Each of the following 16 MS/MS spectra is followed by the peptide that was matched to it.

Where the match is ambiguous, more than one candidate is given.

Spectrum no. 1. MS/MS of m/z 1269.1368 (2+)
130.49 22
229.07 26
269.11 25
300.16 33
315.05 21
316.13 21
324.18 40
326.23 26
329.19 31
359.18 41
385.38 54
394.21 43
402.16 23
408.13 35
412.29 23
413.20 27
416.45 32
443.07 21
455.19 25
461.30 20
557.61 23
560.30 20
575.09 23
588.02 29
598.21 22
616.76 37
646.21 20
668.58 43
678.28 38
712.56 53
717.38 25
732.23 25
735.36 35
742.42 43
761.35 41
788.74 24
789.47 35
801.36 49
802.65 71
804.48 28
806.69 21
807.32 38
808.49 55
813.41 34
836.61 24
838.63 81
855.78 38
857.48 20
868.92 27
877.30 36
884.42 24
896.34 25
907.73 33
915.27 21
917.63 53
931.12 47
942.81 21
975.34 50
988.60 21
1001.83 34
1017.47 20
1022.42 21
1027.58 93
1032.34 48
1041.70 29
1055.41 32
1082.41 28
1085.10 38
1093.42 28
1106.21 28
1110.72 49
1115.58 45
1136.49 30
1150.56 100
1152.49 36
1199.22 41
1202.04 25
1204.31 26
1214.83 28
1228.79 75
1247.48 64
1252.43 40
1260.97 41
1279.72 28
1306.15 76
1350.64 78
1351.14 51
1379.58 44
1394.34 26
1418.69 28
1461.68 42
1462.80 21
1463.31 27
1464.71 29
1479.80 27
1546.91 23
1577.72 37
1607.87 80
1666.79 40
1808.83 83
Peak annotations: b_3 at 359.18, b_6-H2O at 598.21, y_7-NH3 at 857.48, y_9 at 1150.56, y_10 at 1279.72, y_11 at 1350.64, y_15 at 1808.83
Best hit: TEQVSALSDQKAEYLMAQQLQR
Assignment confidence: 90%
Other contenders: nothing close

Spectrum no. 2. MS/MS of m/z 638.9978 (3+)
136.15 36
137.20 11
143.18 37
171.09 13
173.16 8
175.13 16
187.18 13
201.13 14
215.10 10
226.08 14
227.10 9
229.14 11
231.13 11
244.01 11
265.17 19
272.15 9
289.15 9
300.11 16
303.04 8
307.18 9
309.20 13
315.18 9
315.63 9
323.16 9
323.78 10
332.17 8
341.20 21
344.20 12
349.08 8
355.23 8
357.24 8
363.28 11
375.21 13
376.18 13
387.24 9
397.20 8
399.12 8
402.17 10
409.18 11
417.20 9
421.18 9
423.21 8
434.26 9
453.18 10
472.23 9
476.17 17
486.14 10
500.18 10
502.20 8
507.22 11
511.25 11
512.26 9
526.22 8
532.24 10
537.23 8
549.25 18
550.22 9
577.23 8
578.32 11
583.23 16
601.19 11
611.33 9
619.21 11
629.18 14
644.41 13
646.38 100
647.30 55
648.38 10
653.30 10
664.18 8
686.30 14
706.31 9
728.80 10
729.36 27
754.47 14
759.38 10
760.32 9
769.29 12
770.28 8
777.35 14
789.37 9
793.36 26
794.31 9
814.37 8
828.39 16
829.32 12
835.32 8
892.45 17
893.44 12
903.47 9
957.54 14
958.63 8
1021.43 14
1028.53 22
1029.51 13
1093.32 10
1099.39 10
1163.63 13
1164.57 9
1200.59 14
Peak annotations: Y immonium at 136.15, a_2 at 143.18, b_2 at 171.09, y_1 at 175.13, y_3 at 421.18, y_8(2+) at 511.25, y_4-NH3 at 532.24, y_4 at 549.25, y_4 M+1 at 550.22, y_5 at 646.38, y_5 M+1 at 647.30, y_12(2+) at 706.31, y_6 at 793.36, y_6 M+1 at 794.31, y_7 at 892.45, y_7 M+1 at 893.44, y_8 at 1021.43, y_10 at 1163.63, y_10 M+1 at 1164.57
Best hit: GIYGLFTAAEVM[+15.9949]PQFVR
Assignment confidence: 99%
Other contenders: nothing close

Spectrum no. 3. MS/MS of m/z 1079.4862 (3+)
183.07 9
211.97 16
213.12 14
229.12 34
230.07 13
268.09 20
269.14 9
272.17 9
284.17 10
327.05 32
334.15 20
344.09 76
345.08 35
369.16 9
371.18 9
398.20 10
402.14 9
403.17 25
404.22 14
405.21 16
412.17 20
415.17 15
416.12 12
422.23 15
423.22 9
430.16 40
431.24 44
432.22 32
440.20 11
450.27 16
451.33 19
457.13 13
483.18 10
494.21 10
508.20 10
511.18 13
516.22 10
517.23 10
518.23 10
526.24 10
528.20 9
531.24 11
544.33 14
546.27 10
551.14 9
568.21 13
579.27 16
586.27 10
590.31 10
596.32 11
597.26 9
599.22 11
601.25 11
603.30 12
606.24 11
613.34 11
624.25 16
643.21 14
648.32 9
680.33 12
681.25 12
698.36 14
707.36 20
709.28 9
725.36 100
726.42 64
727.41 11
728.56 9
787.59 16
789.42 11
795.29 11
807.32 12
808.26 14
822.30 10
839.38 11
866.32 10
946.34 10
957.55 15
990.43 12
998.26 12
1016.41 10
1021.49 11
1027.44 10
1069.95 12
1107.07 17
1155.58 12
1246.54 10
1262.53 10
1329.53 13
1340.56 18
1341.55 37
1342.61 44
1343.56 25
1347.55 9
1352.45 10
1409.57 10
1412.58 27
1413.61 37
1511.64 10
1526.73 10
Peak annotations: b_2 at 229.12, b_3-NH3 at 327.05, b_3 at 344.09, y_4-H2O at 412.17, y_4 at 430.16, b_4-NH3 at 440.20, b_4 at 457.13, b_5-NH3 at 511.18, b_5 at 528.20, y_5 at 531.24, b_6-NH3 or y_11(2+) at 624.25, y_7-H2O at 707.36, y_7 at 725.36, b_14(2+) at 795.29, y_8 at 839.38, y_22(3+) or b_8-NH3 at 866.32, y_11 at 1246.54, y_12-H2O or b_11-H2O at 1329.53, y_12 or b_11 at 1347.55
Best hit: NNDIALEIWDYGQGYHTEDYNPPTPDAK
Assignment confidence: 90%
Other contenders: nothing close

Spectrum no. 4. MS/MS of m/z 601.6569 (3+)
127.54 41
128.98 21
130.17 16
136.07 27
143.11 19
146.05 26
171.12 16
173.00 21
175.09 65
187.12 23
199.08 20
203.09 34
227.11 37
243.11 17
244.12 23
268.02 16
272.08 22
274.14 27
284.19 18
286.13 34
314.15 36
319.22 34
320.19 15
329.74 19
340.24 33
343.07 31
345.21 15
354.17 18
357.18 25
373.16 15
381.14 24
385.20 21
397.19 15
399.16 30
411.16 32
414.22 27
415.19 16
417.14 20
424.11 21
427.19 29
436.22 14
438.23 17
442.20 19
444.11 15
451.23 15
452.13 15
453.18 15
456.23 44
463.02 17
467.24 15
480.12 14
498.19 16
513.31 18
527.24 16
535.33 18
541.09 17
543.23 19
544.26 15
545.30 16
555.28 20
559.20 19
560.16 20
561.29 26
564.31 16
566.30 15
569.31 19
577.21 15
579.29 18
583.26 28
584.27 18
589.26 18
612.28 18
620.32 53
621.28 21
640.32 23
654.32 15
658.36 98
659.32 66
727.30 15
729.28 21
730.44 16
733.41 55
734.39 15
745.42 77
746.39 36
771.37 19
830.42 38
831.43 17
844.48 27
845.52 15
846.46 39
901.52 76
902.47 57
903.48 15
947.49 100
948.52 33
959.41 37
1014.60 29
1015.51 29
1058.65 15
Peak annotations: a_2 at 175.09, b_2 at 203.09, b_3 at 274.14, y_3 at 319.22, a_4 at 345.21, b_4 at 373.16, y_9(2+) at 451.23, y_5 at 561.29, y_11(2+) or b_12-H2O(2+) at 564.31, b_6 at 589.26, y_6-H2O at 640.32, y_6 at 658.36, y_7 at 745.42, y_7 M+1 at 746.39, b_8-H2O at 771.37, y_8 at 844.48, y_8 M+1 at 845.52, y_9 at 901.52, b_10 at 959.41, y_10 at 1014.60, b_11 at 1058.65
Best hit: AMAVDTSILGVSPEIATK
Assignment confidence: 99%
Other contenders: nothing close

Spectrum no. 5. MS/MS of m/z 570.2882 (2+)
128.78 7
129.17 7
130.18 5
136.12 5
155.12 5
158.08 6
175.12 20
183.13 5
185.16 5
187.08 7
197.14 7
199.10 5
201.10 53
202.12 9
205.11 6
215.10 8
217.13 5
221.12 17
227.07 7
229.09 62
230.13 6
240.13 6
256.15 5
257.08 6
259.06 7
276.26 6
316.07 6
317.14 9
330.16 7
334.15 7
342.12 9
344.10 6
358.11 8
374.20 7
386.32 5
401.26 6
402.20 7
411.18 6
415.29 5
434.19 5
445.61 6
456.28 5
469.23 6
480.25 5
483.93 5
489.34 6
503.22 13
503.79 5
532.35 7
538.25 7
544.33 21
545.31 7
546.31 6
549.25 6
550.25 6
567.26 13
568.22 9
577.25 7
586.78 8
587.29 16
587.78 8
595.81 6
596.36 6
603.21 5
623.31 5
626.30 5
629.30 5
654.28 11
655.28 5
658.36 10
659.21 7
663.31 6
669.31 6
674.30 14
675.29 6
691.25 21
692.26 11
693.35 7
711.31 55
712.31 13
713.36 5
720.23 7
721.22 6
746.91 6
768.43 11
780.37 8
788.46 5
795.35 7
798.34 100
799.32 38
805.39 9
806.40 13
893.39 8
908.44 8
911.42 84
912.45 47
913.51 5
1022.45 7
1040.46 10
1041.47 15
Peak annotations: y_1-NH3 at 158.08, y_1 at 175.12, a_2 at 201.10, b_2 at 229.09, y_2 at 276.26, b_3 at 342.12, a_4 at 401.26, b_4-H2O at 411.18, y_4 at 480.25, y_5-H2O at 549.25, y_5-NH3 at 550.25, y_5 at 567.26, y_6 at 654.28, y_6 M+1 at 655.28, y_7 at 711.31, y_7 M+1 at 712.31, y_8-H2O at 780.37, y_8 at 798.34, y_8 M+1 at 799.32, y_9-H2O at 893.39, y_9 at 911.42, y_9 M+1 at 912.45, y_10-H2O at 1022.45, y_10 at 1040.46
Best hit: VELSGSSFGTR
Assignment confidence: 99%
Other contenders: nothing close

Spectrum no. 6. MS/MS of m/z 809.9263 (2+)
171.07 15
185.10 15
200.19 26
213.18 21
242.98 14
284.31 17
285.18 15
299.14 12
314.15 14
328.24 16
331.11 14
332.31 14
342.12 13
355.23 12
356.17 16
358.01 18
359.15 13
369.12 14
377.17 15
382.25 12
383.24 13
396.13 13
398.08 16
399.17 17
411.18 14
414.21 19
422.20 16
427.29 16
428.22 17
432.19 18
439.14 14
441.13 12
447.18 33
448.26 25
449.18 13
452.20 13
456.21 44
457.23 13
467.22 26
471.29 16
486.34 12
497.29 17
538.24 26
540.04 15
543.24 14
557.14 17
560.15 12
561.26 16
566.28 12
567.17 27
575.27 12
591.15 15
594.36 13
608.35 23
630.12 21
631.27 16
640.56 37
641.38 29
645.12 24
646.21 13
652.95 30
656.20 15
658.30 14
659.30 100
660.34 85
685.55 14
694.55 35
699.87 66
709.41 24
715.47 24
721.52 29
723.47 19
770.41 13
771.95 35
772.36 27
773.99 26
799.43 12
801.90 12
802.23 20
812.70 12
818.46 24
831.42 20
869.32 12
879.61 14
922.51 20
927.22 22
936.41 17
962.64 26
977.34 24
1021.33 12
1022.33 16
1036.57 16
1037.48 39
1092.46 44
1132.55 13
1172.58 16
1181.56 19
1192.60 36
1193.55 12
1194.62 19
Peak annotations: b_3 at 200.19, b_4 at 314.15, a_5 at 399.17, b_5 at 427.29, y_4 at 447.18, a_6 at 456.21, b_6-NH3 at 467.22, b_7-NH3 at 566.28, y_6 at 659.30, y_7 at 772.36, y_9 at 1036.57, b_12 at 1172.58, y_11 at 1192.60, y_11 M+1 at 1193.55
Best hit: AGANLGVTYLPDDKGK
Assignment confidence: 99%
Other contenders: nothing close

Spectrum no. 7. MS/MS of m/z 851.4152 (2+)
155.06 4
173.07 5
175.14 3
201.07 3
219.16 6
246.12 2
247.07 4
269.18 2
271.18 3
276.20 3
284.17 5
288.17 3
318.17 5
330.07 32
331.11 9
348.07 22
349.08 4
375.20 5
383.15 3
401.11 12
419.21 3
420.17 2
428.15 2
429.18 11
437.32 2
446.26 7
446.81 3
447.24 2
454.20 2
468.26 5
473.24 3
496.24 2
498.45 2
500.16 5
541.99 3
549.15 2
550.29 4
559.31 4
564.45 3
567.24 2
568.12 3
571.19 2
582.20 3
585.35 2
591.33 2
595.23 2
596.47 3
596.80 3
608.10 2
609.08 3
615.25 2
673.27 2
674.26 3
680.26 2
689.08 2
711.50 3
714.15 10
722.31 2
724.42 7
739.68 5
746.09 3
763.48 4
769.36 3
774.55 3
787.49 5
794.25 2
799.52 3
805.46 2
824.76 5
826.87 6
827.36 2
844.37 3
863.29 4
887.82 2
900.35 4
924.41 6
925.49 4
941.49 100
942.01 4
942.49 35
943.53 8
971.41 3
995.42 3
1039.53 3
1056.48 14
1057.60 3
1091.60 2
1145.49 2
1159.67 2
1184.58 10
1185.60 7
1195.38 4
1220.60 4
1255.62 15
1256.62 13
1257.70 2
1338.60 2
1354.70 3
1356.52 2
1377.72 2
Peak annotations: a_2 at 173.07, y_1 at 175.14, b_2 at 201.07, y_2-NH3 at 271.18, y_2 at 288.17, b_3-H2O at 330.07, b_3 at 348.07, y_3 at 375.20, a_4 at 419.21, b_4-H2O at 429.18, y_4 at 446.26, b_5-H2O at 500.16, y_5 at 559.31, y_7 at 787.49, y_8 at 844.37, y_9 at 941.49, y_10-NH3 at 1039.53, y_10 at 1056.48, y_10 M+1 at 1057.60, y_11 at 1184.58, y_11 M+1 at 1185.60, y_12 at 1255.62, y_13 at 1354.70
Best hit: EAM[+15.9949]VAQDPGNNIASLR
Assignment confidence: 99%
Other contenders: nothing close

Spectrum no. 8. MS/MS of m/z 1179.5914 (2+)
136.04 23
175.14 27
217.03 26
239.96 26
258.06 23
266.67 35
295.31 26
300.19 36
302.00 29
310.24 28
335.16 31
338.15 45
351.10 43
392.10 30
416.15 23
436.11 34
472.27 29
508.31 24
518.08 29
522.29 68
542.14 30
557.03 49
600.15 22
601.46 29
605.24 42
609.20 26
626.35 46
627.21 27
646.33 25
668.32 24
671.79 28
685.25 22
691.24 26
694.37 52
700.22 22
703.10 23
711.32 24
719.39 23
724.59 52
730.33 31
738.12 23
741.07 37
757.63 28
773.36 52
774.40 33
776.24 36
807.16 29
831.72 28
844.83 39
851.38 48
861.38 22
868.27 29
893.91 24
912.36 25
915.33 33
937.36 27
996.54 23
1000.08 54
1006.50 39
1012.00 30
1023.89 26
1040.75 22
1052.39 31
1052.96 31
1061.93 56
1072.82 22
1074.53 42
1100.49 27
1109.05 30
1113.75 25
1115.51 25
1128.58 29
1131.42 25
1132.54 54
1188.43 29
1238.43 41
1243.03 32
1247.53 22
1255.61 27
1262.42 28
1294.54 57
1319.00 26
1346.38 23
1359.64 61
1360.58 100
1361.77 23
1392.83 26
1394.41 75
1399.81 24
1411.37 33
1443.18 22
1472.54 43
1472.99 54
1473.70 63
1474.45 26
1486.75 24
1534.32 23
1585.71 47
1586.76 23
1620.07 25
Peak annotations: y_1 at 175.14, a_3 at 258.06, b_5 at 472.27, y_6 or b_8 at 773.36, b_9-H2O at 868.27, y_9 at 1131.42, y_11 at 1359.64, y_12 at 1472.99, y_13 or b_15 at 1585.71
Best hit: AITDADDAIILDNDEKELLDR
Assignment confidence: 90%
Other contenders: nothing close

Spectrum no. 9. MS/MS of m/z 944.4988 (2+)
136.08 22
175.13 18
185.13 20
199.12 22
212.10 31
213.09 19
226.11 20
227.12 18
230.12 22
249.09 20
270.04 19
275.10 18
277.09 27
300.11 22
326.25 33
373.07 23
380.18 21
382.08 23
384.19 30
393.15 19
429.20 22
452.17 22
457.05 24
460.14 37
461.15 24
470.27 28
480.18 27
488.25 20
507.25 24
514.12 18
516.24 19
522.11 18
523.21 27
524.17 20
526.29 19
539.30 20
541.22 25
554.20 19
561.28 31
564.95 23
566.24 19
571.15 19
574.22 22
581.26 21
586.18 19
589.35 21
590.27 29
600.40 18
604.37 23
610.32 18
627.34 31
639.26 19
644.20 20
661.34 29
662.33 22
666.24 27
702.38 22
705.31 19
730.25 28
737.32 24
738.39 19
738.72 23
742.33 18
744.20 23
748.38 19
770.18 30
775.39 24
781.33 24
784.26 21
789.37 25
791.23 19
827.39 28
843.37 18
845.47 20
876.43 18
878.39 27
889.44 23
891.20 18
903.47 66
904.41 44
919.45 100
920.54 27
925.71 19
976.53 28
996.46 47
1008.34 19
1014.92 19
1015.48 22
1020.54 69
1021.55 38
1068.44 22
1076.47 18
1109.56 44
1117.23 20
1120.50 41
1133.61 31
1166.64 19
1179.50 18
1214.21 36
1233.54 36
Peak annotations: b_3 at 300.11, y_3 at 373.07, y_4 at 460.14, a_6 at 514.12, y_10(2+) at 561.28, y_5 at 589.35, a_7 at 627.34, y_6 at 702.38, y_7 at 789.37, y_8 at 876.43, y_10 at 1120.50, y_11 at 1233.54
Best hit: EGLAGNLIDESSLESIIK
Assignment confidence: 90%
Other contenders: nothing close

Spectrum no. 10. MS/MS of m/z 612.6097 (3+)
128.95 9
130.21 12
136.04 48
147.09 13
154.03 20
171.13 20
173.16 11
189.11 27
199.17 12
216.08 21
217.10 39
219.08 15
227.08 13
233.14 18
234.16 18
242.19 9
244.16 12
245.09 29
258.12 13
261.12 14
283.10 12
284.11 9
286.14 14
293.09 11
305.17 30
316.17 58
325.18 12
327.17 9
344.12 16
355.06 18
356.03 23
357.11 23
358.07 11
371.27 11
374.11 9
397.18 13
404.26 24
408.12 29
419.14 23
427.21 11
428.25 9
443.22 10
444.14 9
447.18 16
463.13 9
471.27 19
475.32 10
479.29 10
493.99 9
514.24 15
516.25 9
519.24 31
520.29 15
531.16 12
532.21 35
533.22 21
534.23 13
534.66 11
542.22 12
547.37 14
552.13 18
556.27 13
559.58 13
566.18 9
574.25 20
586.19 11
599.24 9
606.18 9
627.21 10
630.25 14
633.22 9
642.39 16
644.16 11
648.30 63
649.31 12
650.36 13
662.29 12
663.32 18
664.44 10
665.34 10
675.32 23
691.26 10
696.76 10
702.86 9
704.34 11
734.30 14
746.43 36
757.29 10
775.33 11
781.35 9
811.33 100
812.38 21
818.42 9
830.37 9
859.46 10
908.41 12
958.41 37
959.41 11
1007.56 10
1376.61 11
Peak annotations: Y immonium at 136.04, y_1 at 147.09, a_2 at 189.11, y_2-H2O at 216.08, b_2 at 217.10, y_2 at 234.16, a_3 at 286.14, y_3 at 305.17, y_4 at 404.26, b_4-H2O at 443.22, b_5-H2O at 514.24, y_5 at 519.24, b_5 at 532.21, y_6-H2O at 630.25, y_6 at 648.30, y_6 M+1 at 649.31, b_11-H2O(2+) at 650.36, b_6 at 663.32, b_6 M+1 at 664.44, y_7 at 811.33, y_7 M+1 at 812.38, y_8 at 958.41, y_8 M+1 at 959.41
Best hit: SEPFAMSQFYEDVASK
Assignment confidence: 99%
Other contenders: nothing close

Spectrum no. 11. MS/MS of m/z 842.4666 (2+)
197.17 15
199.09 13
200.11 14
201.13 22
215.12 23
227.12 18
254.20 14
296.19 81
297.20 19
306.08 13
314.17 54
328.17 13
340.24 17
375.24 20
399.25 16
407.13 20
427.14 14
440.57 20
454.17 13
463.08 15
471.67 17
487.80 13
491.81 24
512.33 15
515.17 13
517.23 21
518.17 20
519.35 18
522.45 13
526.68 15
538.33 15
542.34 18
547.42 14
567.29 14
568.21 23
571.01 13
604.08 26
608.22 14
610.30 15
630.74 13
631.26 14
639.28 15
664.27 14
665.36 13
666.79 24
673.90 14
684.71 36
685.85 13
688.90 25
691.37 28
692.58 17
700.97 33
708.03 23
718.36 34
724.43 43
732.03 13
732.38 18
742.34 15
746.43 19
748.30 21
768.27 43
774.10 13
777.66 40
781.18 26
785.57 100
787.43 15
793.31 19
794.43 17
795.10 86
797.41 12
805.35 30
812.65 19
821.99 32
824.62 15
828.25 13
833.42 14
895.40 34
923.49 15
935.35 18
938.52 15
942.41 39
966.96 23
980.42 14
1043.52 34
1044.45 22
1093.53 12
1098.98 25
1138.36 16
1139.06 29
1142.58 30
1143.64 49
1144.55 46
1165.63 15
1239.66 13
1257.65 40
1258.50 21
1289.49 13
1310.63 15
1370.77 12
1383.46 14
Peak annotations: b_2 at 201.13, b_3-H2O at 296.19, b_3 at 314.17, a_4 at 399.25, b_4 at 427.14, y_9(2+) at 471.67, a_5 at 512.33, y_10(2+) or b_5-H2O at 522.45, y_5 at 547.42, y_7 at 691.37, b_7-H2O at 724.43, y_14(2+) or b_7 at 742.34, y_8 at 805.35, precursor-H2O(2+) at 833.42, y_9 at 942.41, y_10 at 1043.52, y_10 M+1 at 1044.45, y_11 at 1144.55, y_12-H2O at 1239.66, y_12 at 1257.65, y_12 M+1 at 1258.50, y_13 at 1370.77
Best hit: VTIILTTHNSGGLTEK
Assignment confidence: 99%
Other contenders: nothing close

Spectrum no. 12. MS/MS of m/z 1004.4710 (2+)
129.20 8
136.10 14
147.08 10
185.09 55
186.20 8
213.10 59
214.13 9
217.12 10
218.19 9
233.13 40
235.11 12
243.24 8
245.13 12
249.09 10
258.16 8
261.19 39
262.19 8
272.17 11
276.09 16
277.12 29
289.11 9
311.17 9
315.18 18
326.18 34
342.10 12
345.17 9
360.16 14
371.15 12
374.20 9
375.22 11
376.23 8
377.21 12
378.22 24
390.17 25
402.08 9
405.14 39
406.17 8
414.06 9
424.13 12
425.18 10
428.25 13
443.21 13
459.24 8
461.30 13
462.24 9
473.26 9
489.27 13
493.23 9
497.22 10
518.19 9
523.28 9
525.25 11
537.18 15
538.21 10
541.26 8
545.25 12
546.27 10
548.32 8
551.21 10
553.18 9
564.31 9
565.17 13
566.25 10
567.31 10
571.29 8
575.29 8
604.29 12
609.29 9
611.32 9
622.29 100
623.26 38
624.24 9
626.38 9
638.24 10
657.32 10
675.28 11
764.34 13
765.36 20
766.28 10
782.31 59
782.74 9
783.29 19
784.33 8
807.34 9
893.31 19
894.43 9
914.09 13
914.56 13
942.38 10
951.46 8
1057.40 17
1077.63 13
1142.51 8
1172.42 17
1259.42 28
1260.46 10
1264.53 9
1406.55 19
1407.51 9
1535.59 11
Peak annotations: y_1 at 147.08, a_2 at 185.09, b_2 at 213.10, b_3 at 326.18, y_3-H2O at 360.16, y_3 at 378.22, b_4 at 473.26, y_4 at 525.25, y_5 at 622.29, y_5 M+1 at 623.26, y_6 at 782.31, y_7-NH3 at 893.31, y_7-NH3 M+1 at 894.43, b_8 at 951.46, y_8 at 1057.40, y_9 at 1172.42, y_10 at 1259.42, y_10 M+1 at 1260.46, y_11 at 1406.55, y_11 M+1 at 1407.51, y_12 at 1535.59
Best hit: IVLFEFSDFQC[+57.0215]PFC[+57.0215]AK
Assignment confidence: 99%
Other contenders: nothing close

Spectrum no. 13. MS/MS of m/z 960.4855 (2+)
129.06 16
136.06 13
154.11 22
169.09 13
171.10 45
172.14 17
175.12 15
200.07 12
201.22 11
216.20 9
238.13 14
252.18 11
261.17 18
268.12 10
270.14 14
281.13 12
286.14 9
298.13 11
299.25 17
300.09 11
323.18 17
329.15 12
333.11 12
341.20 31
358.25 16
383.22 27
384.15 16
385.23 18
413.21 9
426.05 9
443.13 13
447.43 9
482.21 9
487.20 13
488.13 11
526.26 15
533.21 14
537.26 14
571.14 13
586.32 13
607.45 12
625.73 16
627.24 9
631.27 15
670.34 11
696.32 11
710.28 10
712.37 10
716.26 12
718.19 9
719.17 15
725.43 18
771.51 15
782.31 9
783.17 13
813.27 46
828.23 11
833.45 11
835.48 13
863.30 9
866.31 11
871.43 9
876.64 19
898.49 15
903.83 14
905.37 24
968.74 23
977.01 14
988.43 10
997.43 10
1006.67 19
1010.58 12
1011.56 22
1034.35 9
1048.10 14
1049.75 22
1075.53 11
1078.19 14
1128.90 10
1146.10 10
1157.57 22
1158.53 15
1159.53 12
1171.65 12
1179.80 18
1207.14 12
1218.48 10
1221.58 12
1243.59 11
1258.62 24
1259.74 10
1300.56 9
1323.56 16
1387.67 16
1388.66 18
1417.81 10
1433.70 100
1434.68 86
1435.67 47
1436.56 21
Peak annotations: b_2 at 169.09, y_1 at 175.12, b_3-H2O at 252.18, b_3 at 270.14, b_4-H2O at 323.18, b_4 at 341.20, y_5 at 487.20, y_8 at 833.45, y_16(2+) at 876.64, y_11 at 1221.58, b_13 at 1433.70, b_13 M+1 at 1434.68
Best hit: APTAQETFLQM[+15.9949]AQAAGLR
Assignment confidence: 90%
Other contenders: nothing close

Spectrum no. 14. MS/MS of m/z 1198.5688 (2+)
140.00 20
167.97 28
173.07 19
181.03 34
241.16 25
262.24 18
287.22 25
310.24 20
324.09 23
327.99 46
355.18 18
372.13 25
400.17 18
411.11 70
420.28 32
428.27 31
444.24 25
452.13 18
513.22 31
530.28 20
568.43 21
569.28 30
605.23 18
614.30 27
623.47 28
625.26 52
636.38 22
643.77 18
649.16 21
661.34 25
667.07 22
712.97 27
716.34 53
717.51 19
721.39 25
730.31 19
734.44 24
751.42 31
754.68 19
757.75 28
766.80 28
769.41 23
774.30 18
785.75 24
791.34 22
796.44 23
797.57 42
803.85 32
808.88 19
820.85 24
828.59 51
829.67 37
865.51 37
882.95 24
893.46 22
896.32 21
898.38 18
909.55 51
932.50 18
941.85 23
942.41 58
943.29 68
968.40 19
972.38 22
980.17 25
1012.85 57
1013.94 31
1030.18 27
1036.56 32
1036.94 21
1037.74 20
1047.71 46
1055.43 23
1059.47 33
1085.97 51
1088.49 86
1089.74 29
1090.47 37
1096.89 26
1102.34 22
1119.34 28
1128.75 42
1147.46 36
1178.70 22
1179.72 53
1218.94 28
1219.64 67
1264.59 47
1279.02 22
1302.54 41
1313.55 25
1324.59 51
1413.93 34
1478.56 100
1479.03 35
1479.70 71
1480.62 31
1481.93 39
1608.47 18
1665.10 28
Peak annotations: b_5 at 530.28, b_6 at 661.34, y_6 at 716.34, y_6 M+1 at 717.51, y_13(2+) at 803.85, y_8 at 942.41, y_9 at 1055.43, b_10 at 1178.70, y_12 at 1478.56
Best hit: LASEEMEKPYYIPENC[+57.0215]PIGR
Assignment confidence: 90%
Other contenders: nothing close

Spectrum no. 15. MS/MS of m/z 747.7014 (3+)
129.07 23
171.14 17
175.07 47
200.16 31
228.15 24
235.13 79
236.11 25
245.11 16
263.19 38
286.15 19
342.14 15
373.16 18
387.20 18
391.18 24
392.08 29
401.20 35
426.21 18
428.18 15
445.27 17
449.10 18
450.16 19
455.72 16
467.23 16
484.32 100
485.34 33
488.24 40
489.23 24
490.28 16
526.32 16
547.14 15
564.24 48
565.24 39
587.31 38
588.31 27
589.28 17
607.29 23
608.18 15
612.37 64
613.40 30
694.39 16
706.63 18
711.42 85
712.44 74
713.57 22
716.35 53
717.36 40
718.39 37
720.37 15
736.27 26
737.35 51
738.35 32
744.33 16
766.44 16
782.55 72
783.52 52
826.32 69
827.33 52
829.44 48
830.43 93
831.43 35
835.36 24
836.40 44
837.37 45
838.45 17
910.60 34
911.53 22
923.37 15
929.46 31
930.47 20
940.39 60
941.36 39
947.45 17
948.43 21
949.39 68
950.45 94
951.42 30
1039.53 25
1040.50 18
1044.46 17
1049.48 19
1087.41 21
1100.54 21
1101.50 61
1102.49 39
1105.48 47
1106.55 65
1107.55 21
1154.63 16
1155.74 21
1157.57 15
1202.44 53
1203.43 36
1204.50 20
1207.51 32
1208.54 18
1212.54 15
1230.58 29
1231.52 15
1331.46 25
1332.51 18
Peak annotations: a_1 at 129.07, y_1 at 175.07, y_3 at 387.20, b_3 at 449.10, y_4 at 484.32, y_4 M+1 at 485.34, b_4 at 564.24, y_5 at 612.37, y_5 M+1 at 613.40, y_6 at 711.42, y_7 at 782.55, b_6 at 826.32, y_8 at 910.60, y_8 M+1 at 911.53, b_7-NH3 at 923.37, b_7 at 940.39, b_7 M+1 at 941.36, y_9 at 1039.53, y_9 M+1 at 1040.50, b_8 at 1087.41, y_10 at 1154.63, b_9 at 1202.44, b_9 M+1 at 1203.43, b_10 at 1331.46, b_10 M+1 at 1332.51
Best hit: RYEDFDNFDEQAVKPVIR
Assignment confidence: 99%
Other contenders: nothing close

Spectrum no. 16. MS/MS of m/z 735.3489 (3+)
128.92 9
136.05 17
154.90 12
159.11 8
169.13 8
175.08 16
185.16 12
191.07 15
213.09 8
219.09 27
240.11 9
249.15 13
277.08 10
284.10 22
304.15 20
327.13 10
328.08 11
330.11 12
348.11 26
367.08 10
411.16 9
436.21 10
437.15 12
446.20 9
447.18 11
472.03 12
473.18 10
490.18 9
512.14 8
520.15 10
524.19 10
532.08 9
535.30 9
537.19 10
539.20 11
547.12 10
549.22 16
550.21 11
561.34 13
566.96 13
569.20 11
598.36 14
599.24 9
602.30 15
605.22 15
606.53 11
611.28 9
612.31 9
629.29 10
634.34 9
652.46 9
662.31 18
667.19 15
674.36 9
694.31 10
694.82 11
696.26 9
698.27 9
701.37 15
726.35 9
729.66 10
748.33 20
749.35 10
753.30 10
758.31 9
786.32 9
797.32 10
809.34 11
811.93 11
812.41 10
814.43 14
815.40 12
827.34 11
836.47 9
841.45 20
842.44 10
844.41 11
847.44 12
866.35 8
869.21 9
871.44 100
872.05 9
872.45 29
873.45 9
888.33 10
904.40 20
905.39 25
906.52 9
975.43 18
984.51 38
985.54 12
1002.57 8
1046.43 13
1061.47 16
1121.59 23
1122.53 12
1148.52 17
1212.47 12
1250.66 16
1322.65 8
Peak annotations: y_1 at 175.08, a_2 at 191.07, b_2 at 219.09, b_3-H2O at 330.11, b_3 at 348.11, y_10(2+) at 561.34, y_5 at 602.30, b_12(2+) at 667.19, y_6 at 701.37, y_15(2+) at 811.93, y_7 at 814.43, y_8 at 871.44, y_9 at 984.51, y_9 M+1 at 985.54, y_10 at 1121.59, y_10 M+1 at 1122.53, y_11 at 1250.66
Best hit: M[+15.9949]AESM[+15.9949]EATAEHIGLVLENAR
Assignment confidence: 99%
Other contenders: nothing close

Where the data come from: Organism: Trichodesmium erythraeum IMS101. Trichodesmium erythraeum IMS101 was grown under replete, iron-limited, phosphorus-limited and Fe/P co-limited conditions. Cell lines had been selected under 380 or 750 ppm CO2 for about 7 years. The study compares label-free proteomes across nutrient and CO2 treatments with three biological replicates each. Sample details: strain: IMS101. Enzyme: trypsin. Spectra from Orbitrap Fusion. Fragment masses are of low resolution, good to about 0.5 m/z.